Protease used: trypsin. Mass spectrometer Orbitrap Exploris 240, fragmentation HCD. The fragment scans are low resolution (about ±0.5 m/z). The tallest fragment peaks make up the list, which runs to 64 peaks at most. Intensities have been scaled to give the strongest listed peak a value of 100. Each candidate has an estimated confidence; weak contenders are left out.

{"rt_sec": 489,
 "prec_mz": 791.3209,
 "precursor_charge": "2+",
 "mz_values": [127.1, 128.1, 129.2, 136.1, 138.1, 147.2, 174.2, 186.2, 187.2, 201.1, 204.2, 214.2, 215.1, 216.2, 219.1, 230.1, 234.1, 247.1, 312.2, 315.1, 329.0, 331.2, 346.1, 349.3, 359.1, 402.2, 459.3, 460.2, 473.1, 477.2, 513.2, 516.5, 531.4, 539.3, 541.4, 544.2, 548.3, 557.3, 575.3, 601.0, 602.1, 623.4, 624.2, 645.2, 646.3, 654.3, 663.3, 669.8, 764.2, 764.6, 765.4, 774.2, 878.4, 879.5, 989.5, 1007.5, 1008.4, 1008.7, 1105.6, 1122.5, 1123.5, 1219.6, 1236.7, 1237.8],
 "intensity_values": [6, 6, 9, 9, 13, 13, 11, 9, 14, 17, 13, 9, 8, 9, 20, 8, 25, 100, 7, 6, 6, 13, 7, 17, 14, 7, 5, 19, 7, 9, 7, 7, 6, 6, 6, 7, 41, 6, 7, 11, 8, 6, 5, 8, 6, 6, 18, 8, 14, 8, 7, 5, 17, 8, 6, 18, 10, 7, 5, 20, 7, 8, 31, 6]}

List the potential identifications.
MDVNDENTDAQDSK (99%)

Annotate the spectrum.
mz,ion
147.2,y1
234.1,y2
349.3,y3
477.2,y4
548.3,y5
663.3,y6
878.4,y8
1007.5,y9
1122.5,y10
1236.7,y11
247.1,b2
346.1,b3
460.2,b4
575.3,b5
129.2,y1-18
216.2,y2-18
331.2,y3-18
459.3,y4-18
531.4,y5-17
645.2,y6-18
989.5,y9-18
1219.6,y11-17
230.1,b2-17
557.3,b5-18
219.1,a2
879.5,y8 13C
1008.4,y9 13C
1123.5,y10 13C
1237.8,y11 13C

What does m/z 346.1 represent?
m/z 346.1 corresponds to b3, i.e. the first 3 residues (MDV), charge 1+.

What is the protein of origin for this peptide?
Serrate RNA effector molecule homolog (LOC413091, A0A7M7R9C2), residues 411 to 424.